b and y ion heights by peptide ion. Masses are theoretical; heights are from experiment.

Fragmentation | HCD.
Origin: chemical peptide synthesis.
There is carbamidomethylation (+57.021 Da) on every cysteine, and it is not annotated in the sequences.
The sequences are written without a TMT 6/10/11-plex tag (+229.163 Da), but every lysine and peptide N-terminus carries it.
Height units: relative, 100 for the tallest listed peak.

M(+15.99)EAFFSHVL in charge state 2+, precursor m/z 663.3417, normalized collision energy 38
m/z: 132.102 | rel: 2 | ann: y1
m/z: 231.170 | rel: 10 | ann: y2
m/z: 368.229 | rel: 15 | ann: y3
m/z: 377.206 | rel: 5 | ann: b1
m/z: 455.261 | rel: 4 | ann: y4
m/z: 506.248 | rel: 10 | ann: b2
m/z: 548.260 | rel: 18 | ann: b7²⁺
m/z: 577.285 | rel: 28 | ann: b3
m/z: 597.794 | rel: 2 | ann: b8²⁺
m/z: 724.354 | rel: 56 | ann: b4
m/z: 871.422 | rel: 46 | ann: b5
m/z: 958.454 | rel: 100 | ann: b6
m/z: 1095.513 | rel: 2 | ann: b7

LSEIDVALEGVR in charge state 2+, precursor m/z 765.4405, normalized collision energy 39
m/z: 175.119 | rel: 81 | ann: y1
m/z: 274.187 | rel: 5 | ann: y2
m/z: 331.209 | rel: 100 | ann: y3
m/z: 343.254 | rel: 61 | ann: b1
m/z: 430.286 | rel: 20 | ann: b2
m/z: 460.251 | rel: 8 | ann: y4
m/z: 559.329 | rel: 39 | ann: b3
m/z: 573.336 | rel: 6 | ann: y5
m/z: 644.373 | rel: 10 | ann: y6
m/z: 672.413 | rel: 12 | ann: b4
m/z: 743.441 | rel: 80 | ann: y7
m/z: 787.440 | rel: 78 | ann: b5
m/z: 858.468 | rel: 12 | ann: y8
m/z: 886.508 | rel: 22 | ann: b6
m/z: 957.545 | rel: 36 | ann: b7
m/z: 971.552 | rel: 15 | ann: y9
m/z: 1070.630 | rel: 10 | ann: b8
m/z: 1100.595 | rel: 7 | ann: y10
m/z: 1187.627 | rel: 32 | ann: y11
m/z: 1199.672 | rel: 7 | ann: b9
m/z: 1256.694 | rel: 6 | ann: b10
m/z: 1355.762 | rel: 7 | ann: b11

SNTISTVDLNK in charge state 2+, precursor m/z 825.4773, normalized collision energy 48
m/z: 317.202 | rel: 61 | ann: b1
m/z: 376.276 | rel: 48 | ann: y1
m/z: 431.245 | rel: 87 | ann: b2
m/z: 490.319 | rel: 24 | ann: y2
m/z: 503.293 | rel: 4 | ann: y7²⁺
m/z: 532.293 | rel: 100 | ann: b3
m/z: 603.403 | rel: 22 | ann: y3
m/z: 645.377 | rel: 33 | ann: b4
m/z: 718.430 | rel: 10 | ann: y4
m/z: 732.409 | rel: 29 | ann: b5
m/z: 833.457 | rel: 9 | ann: b6
m/z: 1005.578 | rel: 4 | ann: y7
m/z: 1047.552 | rel: 12 | ann: b8

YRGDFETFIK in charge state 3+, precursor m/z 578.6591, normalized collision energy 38
m/z: 245.184 | rel: 1 | ann: y2²⁺
m/z: 275.171 | rel: 5 | ann: b2²⁺
m/z: 303.682 | rel: 2 | ann: b3²⁺
m/z: 361.195 | rel: 100 | ann: b4²⁺
m/z: 376.276 | rel: 66 | ann: y1
m/z: 393.234 | rel: 2 | ann: b1
m/z: 434.729 | rel: 5 | ann: b5²⁺
m/z: 489.360 | rel: 47 | ann: y2
m/z: 499.251 | rel: 28 | ann: b6²⁺
m/z: 549.775 | rel: 20 | ann: b7²⁺
m/z: 623.309 | rel: 17 | ann: b8²⁺
m/z: 636.428 | rel: 23 | ann: y3
m/z: 671.372 | rel: 1 | ann: y9²⁺
m/z: 679.851 | rel: 7 | ann: b9²⁺
m/z: 721.383 | rel: 5 | ann: b4
m/z: 737.476 | rel: 18 | ann: y4
m/z: 866.518 | rel: 3 | ann: y5
m/z: 868.451 | rel: 1 | ann: b5
m/z: 997.494 | rel: 4 | ann: b6
m/z: 1013.587 | rel: 9 | ann: y6
m/z: 1098.542 | rel: 4 | ann: b7
m/z: 1185.635 | rel: 1 | ann: y8
m/z: 1245.610 | rel: 4 | ann: b8
m/z: 1358.694 | rel: 2 | ann: b9

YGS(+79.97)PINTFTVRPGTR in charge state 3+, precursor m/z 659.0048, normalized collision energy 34
m/z: 175.119 | rel: 34 | ann: y1
m/z: 293.675 | rel: 2 | ann: y5²⁺
m/z: 343.209 | rel: 3 | ann: y6²⁺
m/z: 393.234 | rel: 11 | ann: b1
m/z: 393.733 | rel: 3 | ann: y7²⁺
m/z: 430.241 | rel: 29 | ann: y4
m/z: 450.255 | rel: 9 | ann: b2
m/z: 467.267 | rel: 5 | ann: y8²⁺
m/z: 517.791 | rel: 5 | ann: y9²⁺
m/z: 574.812 | rel: 13 | ann: y10²⁺
m/z: 679.881 | rel: 100 | ann: y12²⁺
m/z: 786.458 | rel: 3 | ann: y7
m/z: 827.390 | rel: 4 | ann: b5

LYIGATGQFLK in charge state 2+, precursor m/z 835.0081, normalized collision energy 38
m/z: 343.254 | rel: 100 | ann: b1
m/z: 376.276 | rel: 79 | ann: y1
m/z: 489.360 | rel: 31 | ann: y2
m/z: 506.318 | rel: 95 | ann: b2
m/z: 619.402 | rel: 34 | ann: b3
m/z: 636.428 | rel: 26 | ann: y3
m/z: 676.423 | rel: 27 | ann: b4
m/z: 747.460 | rel: 22 | ann: b5
m/z: 764.487 | rel: 5 | ann: y4
m/z: 821.508 | rel: 19 | ann: y5
m/z: 848.508 | rel: 10 | ann: b6
m/z: 905.529 | rel: 7 | ann: b7
m/z: 922.556 | rel: 20 | ann: y6
m/z: 993.593 | rel: 8 | ann: y7
m/z: 1033.588 | rel: 15 | ann: b8
m/z: 1050.615 | rel: 33 | ann: y8
m/z: 1163.699 | rel: 12 | ann: y9
m/z: 1180.656 | rel: 8 | ann: b9
m/z: 1293.740 | rel: 5 | ann: b10
m/z: 1326.762 | rel: 13 | ann: y10

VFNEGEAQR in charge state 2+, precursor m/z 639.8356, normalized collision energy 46
m/z: 175.119 | rel: 100 | ann: y1
m/z: 303.178 | rel: 12 | ann: y2
m/z: 329.239 | rel: 75 | ann: b1
m/z: 374.215 | rel: 42 | ann: y3
m/z: 476.307 | rel: 37 | ann: b2
m/z: 503.257 | rel: 3 | ann: y4
m/z: 560.279 | rel: 35 | ann: y5
m/z: 590.350 | rel: 47 | ann: b3
m/z: 689.321 | rel: 7 | ann: y6
m/z: 719.393 | rel: 23 | ann: b4
m/z: 776.414 | rel: 30 | ann: b5
m/z: 803.364 | rel: 7 | ann: y7
m/z: 905.457 | rel: 19 | ann: b6
m/z: 950.433 | rel: 13 | ann: y8
m/z: 976.494 | rel: 3 | ann: b7

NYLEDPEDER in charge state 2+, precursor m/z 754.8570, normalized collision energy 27
m/z: 175.119 | rel: 8 | ann: y1
m/z: 304.162 | rel: 54 | ann: y2
m/z: 344.213 | rel: 6 | ann: b1
m/z: 419.188 | rel: 4 | ann: y3
m/z: 507.276 | rel: 5 | ann: b2
m/z: 620.361 | rel: 5 | ann: b3
m/z: 645.284 | rel: 100 | ann: y5
m/z: 749.403 | rel: 9 | ann: b4
m/z: 760.311 | rel: 3 | ann: y6
m/z: 864.430 | rel: 87 | ann: b5
m/z: 889.353 | rel: 2 | ann: y7
m/z: 1002.437 | rel: 2 | ann: y8
m/z: 1090.525 | rel: 2 | ann: b7
m/z: 1165.501 | rel: 2 | ann: y9
m/z: 1205.552 | rel: 16 | ann: b8
m/z: 1334.595 | rel: 2 | ann: b9

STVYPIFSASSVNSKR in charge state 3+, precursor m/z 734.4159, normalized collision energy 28
m/z: 175.119 | rel: 39 | ann: y1
m/z: 310.208 | rel: 12 | ann: y3²⁺
m/z: 317.202 | rel: 33 | ann: b1
m/z: 416.764 | rel: 6 | ann: y5²⁺
m/z: 418.250 | rel: 21 | ann: b2
m/z: 460.280 | rel: 11 | ann: y6²⁺
m/z: 503.796 | rel: 11 | ann: y7²⁺
m/z: 517.318 | rel: 50 | ann: b3
m/z: 582.830 | rel: 18 | ann: y9²⁺
m/z: 656.365 | rel: 26 | ann: y10²⁺
m/z: 680.382 | rel: 100 | ann: b4
m/z: 712.907 | rel: 7 | ann: y11²⁺
m/z: 761.433 | rel: 98 | ann: y12²⁺
m/z: 842.965 | rel: 51 | ann: y13²⁺
m/z: 890.518 | rel: 24 | ann: b6
m/z: 919.552 | rel: 7 | ann: y6
m/z: 943.023 | rel: 17 | ann: y15²⁺
m/z: 1006.584 | rel: 20 | ann: y7
m/z: 1014.064 | rel: 24 | ann: b15²⁺
m/z: 1311.722 | rel: 12 | ann: y10

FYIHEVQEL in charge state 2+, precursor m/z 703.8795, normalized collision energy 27
m/z: 132.102 | rel: 5 | ann: y1
m/z: 261.145 | rel: 2 | ann: y2
m/z: 377.239 | rel: 1 | ann: b1
m/z: 389.203 | rel: 13 | ann: y3
m/z: 395.726 | rel: 11 | ann: b4²⁺
m/z: 460.247 | rel: 48 | ann: b5²⁺
m/z: 488.271 | rel: 3 | ann: y4
m/z: 509.782 | rel: 40 | ann: b6²⁺
m/z: 540.302 | rel: 3 | ann: b2
m/z: 573.811 | rel: 81 | ann: b7²⁺
m/z: 617.314 | rel: 2 | ann: y5
m/z: 638.332 | rel: 100 | ann: b8²⁺
m/z: 653.386 | rel: 12 | ann: b3
m/z: 754.373 | rel: 3 | ann: y6
m/z: 790.445 | rel: 10 | ann: b4
m/z: 919.488 | rel: 14 | ann: b5
m/z: 1018.556 | rel: 16 | ann: b6
m/z: 1146.615 | rel: 1 | ann: b7

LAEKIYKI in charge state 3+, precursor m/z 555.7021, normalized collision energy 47
m/z: 343.254 | rel: 100 | ann: b1
m/z: 414.291 | rel: 58 | ann: b2
m/z: 450.800 | rel: 40 | ann: b4²⁺
m/z: 489.360 | rel: 55 | ann: y2
m/z: 507.342 | rel: 23 | ann: b5²⁺
m/z: 543.334 | rel: 68 | ann: b3
m/z: 561.886 | rel: 9 | ann: y5²⁺
m/z: 588.873 | rel: 17 | ann: b6²⁺
m/z: 626.407 | rel: 6 | ann: y6²⁺
m/z: 652.423 | rel: 85 | ann: y3
m/z: 661.926 | rel: 23 | ann: y7²⁺
m/z: 765.507 | rel: 31 | ann: y4
m/z: 900.592 | rel: 8 | ann: b4

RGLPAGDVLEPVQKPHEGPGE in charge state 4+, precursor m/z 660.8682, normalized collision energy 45
m/z: 205.082 | rel: 2 | ann: y2
m/z: 222.150 | rel: 2 | ann: b2²⁺
m/z: 278.692 | rel: 2 | ann: b3²⁺
m/z: 302.135 | rel: 10 | ann: y3
m/z: 327.218 | rel: 2 | ann: b4²⁺
m/z: 359.156 | rel: 3 | ann: y4
m/z: 362.737 | rel: 2 | ann: b5²⁺
m/z: 391.248 | rel: 3 | ann: b6²⁺
m/z: 443.293 | rel: 1 | ann: b2
m/z: 448.761 | rel: 100 | ann: b7²⁺
m/z: 498.295 | rel: 22 | ann: b8²⁺
m/z: 554.837 | rel: 11 | ann: b9²⁺
m/z: 556.377 | rel: 2 | ann: b3
m/z: 619.359 | rel: 10 | ann: b10²⁺
m/z: 625.258 | rel: 3 | ann: y6
m/z: 667.885 | rel: 1 | ann: b11²⁺
m/z: 722.310 | rel: 4 | ann: y7
m/z: 781.488 | rel: 2 | ann: b6
m/z: 896.515 | rel: 30 | ann: b7
m/z: 995.584 | rel: 6 | ann: b8
m/z: 1108.668 | rel: 1 | ann: b9
m/z: 1237.710 | rel: 2 | ann: b10

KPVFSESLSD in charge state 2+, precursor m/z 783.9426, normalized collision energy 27
m/z: 221.077 | rel: 11 | ann: y2
m/z: 334.161 | rel: 3 | ann: y3
m/z: 421.193 | rel: 2 | ann: y4
m/z: 509.328 | rel: 7 | ann: b5²⁺
m/z: 573.850 | rel: 36 | ann: b6²⁺
m/z: 587.428 | rel: 28 | ann: b1
m/z: 617.366 | rel: 100 | ann: b7²⁺
m/z: 673.908 | rel: 88 | ann: b8²⁺
m/z: 717.424 | rel: 69 | ann: b9²⁺
m/z: 930.618 | rel: 4 | ann: b4
m/z: 980.457 | rel: 6 | ann: y9
m/z: 1017.650 | rel: 2 | ann: b5
m/z: 1146.692 | rel: 4 | ann: b6
m/z: 1233.724 | rel: 4 | ann: b7
m/z: 1346.808 | rel: 2 | ann: b8

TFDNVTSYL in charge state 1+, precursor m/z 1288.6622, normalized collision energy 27
m/z: 331.218 | rel: 15 | ann: b1
m/z: 478.286 | rel: 13 | ann: b2
m/z: 593.313 | rel: 100 | ann: b3
m/z: 707.356 | rel: 51 | ann: b4
m/z: 806.425 | rel: 94 | ann: b5
m/z: 907.472 | rel: 57 | ann: b6
m/z: 958.452 | rel: 4 | ann: y8
m/z: 994.504 | rel: 57 | ann: b7
m/z: 1157.568 | rel: 61 | ann: b8